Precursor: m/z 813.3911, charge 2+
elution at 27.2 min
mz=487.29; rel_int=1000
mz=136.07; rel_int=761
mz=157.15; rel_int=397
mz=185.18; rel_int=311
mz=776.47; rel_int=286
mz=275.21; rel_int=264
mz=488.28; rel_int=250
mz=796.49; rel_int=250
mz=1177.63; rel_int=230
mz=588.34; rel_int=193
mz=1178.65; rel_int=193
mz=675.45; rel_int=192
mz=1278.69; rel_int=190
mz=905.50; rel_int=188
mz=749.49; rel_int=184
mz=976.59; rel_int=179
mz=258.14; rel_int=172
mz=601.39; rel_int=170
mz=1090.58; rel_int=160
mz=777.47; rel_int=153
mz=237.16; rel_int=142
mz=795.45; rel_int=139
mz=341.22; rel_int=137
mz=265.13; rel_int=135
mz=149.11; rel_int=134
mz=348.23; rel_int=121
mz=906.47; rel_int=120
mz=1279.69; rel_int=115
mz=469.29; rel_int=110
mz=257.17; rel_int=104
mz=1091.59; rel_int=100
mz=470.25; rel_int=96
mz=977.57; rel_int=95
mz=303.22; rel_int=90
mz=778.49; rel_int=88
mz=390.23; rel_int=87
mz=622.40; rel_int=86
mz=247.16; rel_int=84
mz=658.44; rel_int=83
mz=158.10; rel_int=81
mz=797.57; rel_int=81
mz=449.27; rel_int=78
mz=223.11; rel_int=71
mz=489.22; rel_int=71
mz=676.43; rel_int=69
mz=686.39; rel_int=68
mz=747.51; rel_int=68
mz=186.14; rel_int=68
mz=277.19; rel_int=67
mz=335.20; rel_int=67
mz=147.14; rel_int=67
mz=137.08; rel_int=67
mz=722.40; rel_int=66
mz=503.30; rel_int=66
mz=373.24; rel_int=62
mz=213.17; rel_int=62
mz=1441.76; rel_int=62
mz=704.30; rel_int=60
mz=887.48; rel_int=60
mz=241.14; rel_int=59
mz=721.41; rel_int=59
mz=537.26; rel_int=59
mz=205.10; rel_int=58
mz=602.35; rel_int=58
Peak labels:
147.14 → y1 +K
275.21 → y2 +Q
390.23 → y3 +D
487.29 → y4 +P
588.34 → y5 +T
675.45 → y6 +S
776.47 → y7 +T
905.50 → y8 +E
976.59 → y9 +A
1090.58 → y10 +N
1177.63 → y11 +S
1278.69 → y12 +T
1441.76 → y13 +Y
185.18 → b2 +AL
348.23 → b3 +Y
449.27 → b4 +T
721.41 → b7 +SNA
257.17 → y2-H2O
258.14 → y2-NH3
373.24 → y3-NH3
469.29 → y4-H2O
658.44 → y6-NH3
887.48 → y8-H2O
704.30 → b7-NH3
157.15 → a2
622.40 → a6
136.07 → Imm-Y
488.28 → y4+i
676.43 → y6+i
777.47 → y7+i
906.47 → y8+i
977.57 → y9+i
1091.59 → y10+i
1178.65 → y11+i
1279.69 → y12+i
Call: ALYTSNAETSTPDQK
Confidence: confident
Modifications: none | Formula: C68H108N18O28 | Calculated mass: 1624.7580 Da | Mass error: +5.9 ppm | Backbone bonds with an ion: 13 of 14 | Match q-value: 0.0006 | Protein's organism: Trypanosoma brucei

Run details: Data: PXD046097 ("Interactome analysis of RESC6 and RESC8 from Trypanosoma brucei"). The analysed material came from Trypanosoma brucei. The sample: strain: procyclic form 29-13; material: mitochondrial extract; extract: streptavidin pulldown of biotinylated proteins; genotype: parental (no TurboID). Cleaved with trypsin. Which instrument and fragmentation? Orbitrap Fusion Lumos and HCD. Fragment masses are of low resolution, good to about 0.5 m/z.